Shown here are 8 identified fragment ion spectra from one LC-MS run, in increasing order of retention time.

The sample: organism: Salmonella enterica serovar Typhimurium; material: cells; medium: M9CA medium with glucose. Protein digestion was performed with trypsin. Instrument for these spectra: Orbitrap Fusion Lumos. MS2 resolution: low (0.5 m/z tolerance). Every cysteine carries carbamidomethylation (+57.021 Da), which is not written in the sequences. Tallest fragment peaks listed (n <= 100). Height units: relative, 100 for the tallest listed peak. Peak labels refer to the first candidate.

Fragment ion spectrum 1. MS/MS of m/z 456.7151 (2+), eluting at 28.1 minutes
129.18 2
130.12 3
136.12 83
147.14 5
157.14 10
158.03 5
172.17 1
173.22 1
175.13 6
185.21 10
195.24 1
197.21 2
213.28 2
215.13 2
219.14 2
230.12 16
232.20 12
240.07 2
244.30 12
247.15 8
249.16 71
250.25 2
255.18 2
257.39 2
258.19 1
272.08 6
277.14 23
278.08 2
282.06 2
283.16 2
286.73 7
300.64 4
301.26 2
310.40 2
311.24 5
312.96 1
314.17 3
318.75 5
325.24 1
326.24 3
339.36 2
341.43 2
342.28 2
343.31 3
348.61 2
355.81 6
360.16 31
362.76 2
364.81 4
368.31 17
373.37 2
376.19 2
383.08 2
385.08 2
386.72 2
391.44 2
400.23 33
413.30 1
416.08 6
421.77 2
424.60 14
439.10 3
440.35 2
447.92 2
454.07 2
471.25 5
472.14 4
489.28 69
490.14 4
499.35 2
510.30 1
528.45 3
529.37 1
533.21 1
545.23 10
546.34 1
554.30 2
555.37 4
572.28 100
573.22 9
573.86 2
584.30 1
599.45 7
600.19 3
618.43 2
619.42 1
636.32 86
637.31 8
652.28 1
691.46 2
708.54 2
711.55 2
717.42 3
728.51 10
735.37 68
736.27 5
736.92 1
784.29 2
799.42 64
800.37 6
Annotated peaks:
* 175.13 = y1
* 232.20 = y2
* 360.16 = y3
* 489.28 = y4
* 636.32 = y5
* 799.42 = y6
* 400.23 = y6²⁺
* 277.14 = b2
* 157.14 = y1-H2O
* 471.25 = y4-H2O
* 249.16 = a2
* 136.12 = imm(Y)
* 490.14 = y4 13C
* 637.31 = y5 13C
* 800.37 = y6 13C
Peptide call: IYM(+15.99)EQGR [0.99]

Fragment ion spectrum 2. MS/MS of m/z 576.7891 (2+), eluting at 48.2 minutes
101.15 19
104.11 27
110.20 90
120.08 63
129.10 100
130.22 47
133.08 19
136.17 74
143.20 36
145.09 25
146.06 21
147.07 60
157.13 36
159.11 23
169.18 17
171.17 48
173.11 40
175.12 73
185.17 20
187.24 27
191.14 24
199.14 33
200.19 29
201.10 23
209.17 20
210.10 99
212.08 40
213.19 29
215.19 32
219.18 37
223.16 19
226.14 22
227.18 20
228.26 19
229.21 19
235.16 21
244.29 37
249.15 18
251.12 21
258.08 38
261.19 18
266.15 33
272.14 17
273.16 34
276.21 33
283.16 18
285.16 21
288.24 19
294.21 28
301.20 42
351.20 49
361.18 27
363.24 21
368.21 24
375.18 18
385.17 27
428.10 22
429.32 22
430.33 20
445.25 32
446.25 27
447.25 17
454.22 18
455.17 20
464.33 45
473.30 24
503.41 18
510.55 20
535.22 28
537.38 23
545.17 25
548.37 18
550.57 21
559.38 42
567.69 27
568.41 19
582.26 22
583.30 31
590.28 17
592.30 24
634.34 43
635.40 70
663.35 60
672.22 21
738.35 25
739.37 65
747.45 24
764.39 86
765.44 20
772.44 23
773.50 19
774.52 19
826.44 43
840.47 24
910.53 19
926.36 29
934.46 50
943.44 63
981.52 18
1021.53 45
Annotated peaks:
* 175.12 = y1
* 288.24 = y2
* 385.17 = y3
* 548.37 = y4
* 635.40 = y5
* 764.39 = y6
* 934.46 = y8
* 1021.53 = y9
* 219.18 = b2
* 276.21 = b3
* 157.13 = y1-H2O
* 368.21 = y3-NH3
* 258.08 = b3-H2O
* 191.14 = a2
* 361.18 = a4
* 567.69 = precursor-H2O²⁺
* 136.17 = imm(Y)
* 765.44 = y6 13C
Peptide call: MSGIESYPLR [0.99]

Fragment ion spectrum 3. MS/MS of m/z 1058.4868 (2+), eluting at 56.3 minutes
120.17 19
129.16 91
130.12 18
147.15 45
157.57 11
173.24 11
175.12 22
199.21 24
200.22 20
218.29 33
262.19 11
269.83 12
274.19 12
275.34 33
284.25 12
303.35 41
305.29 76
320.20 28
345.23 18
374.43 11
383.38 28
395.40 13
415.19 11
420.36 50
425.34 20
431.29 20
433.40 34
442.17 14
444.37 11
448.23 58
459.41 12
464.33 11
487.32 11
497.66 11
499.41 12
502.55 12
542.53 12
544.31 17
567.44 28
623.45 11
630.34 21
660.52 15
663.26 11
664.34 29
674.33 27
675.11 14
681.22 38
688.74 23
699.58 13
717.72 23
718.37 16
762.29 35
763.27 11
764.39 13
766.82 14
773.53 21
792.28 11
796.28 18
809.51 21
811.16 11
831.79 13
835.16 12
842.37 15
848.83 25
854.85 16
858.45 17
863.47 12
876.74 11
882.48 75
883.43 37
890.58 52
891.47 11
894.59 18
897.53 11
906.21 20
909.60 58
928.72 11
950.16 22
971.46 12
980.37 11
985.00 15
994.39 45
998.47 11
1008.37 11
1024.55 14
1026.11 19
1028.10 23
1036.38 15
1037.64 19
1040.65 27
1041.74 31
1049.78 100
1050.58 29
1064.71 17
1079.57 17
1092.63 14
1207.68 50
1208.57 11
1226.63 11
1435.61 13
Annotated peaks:
* 147.15 = y1
* 218.29 = y2
* 305.29 = y3
* 567.44 = y5
* 909.60 = y8
* 1024.55 = y9
* 1226.63 = y11
* 835.16 = y15²⁺
* 994.39 = y17²⁺
* 448.23 = b3
* 890.58 = b7
* 1092.63 = b9
* 1207.68 = b10
* 129.16 = y1-H2O
* 274.19 = b2-H2O
* 275.34 = b2-NH3
* 431.29 = b3-NH3
* 420.36 = y4 or a3
* 1049.78 = precursor-H2O²⁺
* 120.17 = imm(F)
* 891.47 = b7 13C
* 1208.57 = b10 13C
Peptide call: KYRPETDMADLDNFDSAK [0.99]

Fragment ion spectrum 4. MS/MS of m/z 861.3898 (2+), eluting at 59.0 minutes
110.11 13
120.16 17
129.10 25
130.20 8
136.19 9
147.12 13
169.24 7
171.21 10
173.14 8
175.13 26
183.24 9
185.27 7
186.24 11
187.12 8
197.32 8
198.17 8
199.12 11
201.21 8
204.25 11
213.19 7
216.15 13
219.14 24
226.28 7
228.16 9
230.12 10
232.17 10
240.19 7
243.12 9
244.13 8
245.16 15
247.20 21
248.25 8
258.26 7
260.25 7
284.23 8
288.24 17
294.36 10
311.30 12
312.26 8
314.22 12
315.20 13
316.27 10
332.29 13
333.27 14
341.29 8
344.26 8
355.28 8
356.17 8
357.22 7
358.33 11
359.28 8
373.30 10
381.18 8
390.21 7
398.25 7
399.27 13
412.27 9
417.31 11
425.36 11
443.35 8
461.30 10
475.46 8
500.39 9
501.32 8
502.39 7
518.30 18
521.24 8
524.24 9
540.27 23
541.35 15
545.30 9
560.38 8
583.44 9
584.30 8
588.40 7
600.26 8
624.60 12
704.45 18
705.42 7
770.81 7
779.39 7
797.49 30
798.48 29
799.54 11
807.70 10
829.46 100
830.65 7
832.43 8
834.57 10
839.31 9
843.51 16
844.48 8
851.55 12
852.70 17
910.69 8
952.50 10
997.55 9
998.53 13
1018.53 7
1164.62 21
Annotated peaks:
* 147.12 = y1
* 204.25 = y2
* 332.29 = y3
* 461.30 = y4
* 518.30 = y5
* 704.45 = y6
* 851.55 = y7
* 952.50 = y8
* 1164.62 = y10
* 797.49 = y14²⁺
* 216.15 = b2
* 1018.53 = b9
* 186.24 = y2-H2O
* 314.22 = y3-H2O
* 315.20 = y3-NH3
* 199.12 = b2-NH3
* 311.30 = b3-H2O
* 425.36 = b4-H2O
* 540.27 = b5-H2O
* 852.70 = precursor-H2O²⁺
* 120.16 = imm(F)
* 705.42 = y6 13C
Peptide call: QSINDPDTFWGEQGK [0.99]

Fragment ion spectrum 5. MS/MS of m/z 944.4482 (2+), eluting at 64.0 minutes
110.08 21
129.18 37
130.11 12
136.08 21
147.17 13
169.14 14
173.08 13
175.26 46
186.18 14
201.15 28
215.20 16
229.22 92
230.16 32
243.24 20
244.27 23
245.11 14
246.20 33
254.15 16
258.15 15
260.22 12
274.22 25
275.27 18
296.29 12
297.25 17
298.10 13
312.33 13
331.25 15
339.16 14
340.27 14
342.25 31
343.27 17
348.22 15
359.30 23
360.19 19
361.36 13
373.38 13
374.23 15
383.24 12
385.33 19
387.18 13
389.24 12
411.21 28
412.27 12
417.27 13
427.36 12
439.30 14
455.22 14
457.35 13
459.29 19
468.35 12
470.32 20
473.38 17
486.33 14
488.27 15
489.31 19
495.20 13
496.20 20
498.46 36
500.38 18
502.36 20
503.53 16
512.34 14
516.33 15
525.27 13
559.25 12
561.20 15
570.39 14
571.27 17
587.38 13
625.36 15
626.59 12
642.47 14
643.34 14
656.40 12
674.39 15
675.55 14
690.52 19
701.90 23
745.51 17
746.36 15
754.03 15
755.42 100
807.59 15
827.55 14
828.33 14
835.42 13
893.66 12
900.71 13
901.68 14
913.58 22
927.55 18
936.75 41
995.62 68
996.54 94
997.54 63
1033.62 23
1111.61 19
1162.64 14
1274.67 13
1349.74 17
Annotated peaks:
* 175.26 = y1
* 246.20 = y2
* 359.30 = y3
* 488.27 = y4
* 625.36 = y5
* 995.62 = y9
* 498.46 = y9²⁺
* 229.22 = b2
* 342.25 = b3
* 502.36 = b4
* 470.32 = y4-H2O
* 201.15 = a2
* 587.38 = a5
* 110.08 = imm(H)
* 136.08 = imm(Y)
Peptide call: VELCLYDPSGEHEIAR [0.99]

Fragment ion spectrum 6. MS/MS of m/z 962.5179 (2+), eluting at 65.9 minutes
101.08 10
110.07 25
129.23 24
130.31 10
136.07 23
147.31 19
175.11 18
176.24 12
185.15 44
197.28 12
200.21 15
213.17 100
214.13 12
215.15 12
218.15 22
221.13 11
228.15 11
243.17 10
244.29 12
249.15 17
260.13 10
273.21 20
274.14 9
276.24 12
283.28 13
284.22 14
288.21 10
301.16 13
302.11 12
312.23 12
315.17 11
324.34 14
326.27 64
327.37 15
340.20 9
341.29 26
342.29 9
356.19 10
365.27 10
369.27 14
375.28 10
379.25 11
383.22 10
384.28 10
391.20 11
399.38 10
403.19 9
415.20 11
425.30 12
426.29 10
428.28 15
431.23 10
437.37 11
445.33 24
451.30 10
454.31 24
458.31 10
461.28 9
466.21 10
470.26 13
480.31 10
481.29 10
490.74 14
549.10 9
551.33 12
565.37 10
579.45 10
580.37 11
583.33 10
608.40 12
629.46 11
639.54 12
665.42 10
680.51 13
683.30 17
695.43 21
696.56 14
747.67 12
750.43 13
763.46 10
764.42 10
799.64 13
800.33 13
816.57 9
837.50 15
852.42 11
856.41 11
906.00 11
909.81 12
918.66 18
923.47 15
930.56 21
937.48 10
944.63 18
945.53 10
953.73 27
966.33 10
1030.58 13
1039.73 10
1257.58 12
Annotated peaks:
* 284.22 = y2
* 341.29 = y3
* 454.31 = y4
* 683.30 = y6
* 1030.58 = y9
* 1257.58 = y12
* 629.46 = y12²⁺
* 750.43 = y16²⁺
* 906.00 = y19²⁺
* 213.17 = b2
* 326.27 = b3
* 425.30 = b4
* 565.37 = y5-NH3
* 763.46 = b10-H2O
* 185.15 = a2
* 953.73 = precursor-H2O²⁺
* 110.07 = imm(H)
Peptide call: IVIVGGGAGGLEM(+15.99)ATQLGHK [0.99]

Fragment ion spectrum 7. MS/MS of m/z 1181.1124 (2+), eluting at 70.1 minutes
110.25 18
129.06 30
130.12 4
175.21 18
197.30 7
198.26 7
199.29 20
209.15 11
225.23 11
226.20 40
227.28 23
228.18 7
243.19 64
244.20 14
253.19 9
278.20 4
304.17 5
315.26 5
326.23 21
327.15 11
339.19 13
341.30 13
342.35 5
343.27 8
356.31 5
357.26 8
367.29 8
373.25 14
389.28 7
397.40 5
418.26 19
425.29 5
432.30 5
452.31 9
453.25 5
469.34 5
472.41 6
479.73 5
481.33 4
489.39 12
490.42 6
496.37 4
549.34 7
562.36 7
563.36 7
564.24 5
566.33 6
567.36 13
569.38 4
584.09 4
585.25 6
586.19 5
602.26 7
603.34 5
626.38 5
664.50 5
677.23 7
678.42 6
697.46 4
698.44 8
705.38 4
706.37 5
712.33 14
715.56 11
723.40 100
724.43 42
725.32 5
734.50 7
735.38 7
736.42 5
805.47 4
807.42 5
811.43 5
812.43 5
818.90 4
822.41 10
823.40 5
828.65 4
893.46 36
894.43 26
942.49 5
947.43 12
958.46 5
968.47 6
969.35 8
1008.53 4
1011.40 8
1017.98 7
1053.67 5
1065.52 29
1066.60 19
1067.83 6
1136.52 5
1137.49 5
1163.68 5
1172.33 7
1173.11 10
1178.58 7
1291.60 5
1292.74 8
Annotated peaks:
* 175.21 = y1
* 304.17 = y2
* 418.26 = y4
* 489.39 = y5
* 626.38 = y6
* 723.40 = y7
* 822.41 = y8
* 893.46 = y9
* 1008.53 = y10
* 1065.52 = y11
* 1178.58 = y12
* 227.28 = b2
* 341.30 = b3
* 469.34 = b4
* 566.33 = b5
* 697.46 = b6
* 811.43 = b7
* 942.49 = b8
* 343.27 = y3-H2O
* 705.38 = y7-H2O
* 706.37 = y7-NH3
* 805.47 = y8-NH3
* 209.15 = b2-H2O
* 452.31 = b4-NH3
* 549.34 = b5-NH3
* 1053.67 = b9-NH3
* 199.29 = a2
* 110.25 = imm(H)
* 724.43 = y7 13C
* 823.40 = y8 13C
* 894.43 = y9 13C
* 1066.60 = y11 13C
Peptide call: ILNKPMNMQLLGDAVPHAGGER [0.99]

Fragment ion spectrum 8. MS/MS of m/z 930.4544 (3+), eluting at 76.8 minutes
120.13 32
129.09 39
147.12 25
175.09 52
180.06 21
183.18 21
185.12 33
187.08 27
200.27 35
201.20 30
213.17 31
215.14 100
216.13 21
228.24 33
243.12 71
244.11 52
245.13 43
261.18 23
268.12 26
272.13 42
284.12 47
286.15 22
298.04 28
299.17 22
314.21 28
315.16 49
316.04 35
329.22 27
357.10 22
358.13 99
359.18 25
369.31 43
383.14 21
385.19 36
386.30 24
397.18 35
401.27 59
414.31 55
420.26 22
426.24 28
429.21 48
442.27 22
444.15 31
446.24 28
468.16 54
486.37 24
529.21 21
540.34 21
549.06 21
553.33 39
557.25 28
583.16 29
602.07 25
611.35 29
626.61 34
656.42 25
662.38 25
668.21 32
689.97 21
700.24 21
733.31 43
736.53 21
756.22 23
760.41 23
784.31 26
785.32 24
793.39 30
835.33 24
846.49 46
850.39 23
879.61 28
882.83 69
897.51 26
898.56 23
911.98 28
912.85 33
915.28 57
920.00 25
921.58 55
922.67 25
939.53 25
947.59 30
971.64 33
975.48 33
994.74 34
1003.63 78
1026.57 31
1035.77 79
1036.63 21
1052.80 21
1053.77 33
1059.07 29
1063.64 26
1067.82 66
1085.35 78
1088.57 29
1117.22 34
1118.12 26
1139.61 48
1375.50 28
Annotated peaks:
* 175.09 = y1
* 261.18 = y4²⁺
* 668.21 = y5
* 882.83 = y14²⁺
* 1003.63 = y16²⁺
* 1067.82 = y17²⁺
* 1117.22 = y18²⁺
* 243.12 = b2
* 358.13 = b3
* 429.21 = b4
* 557.25 = b5
* 656.42 = b6
* 784.31 = b7
* 897.51 = b8
* 1026.57 = b9
* 286.15 = y2-NH3
* 357.10 = y3-NH3
* 215.14 = a2
* 529.21 = a5
* 359.18 = b3 13C
Peptide call: LEDAQVQLENNRLEQELVM(+15.99)M(+15.99)AQR [0.99]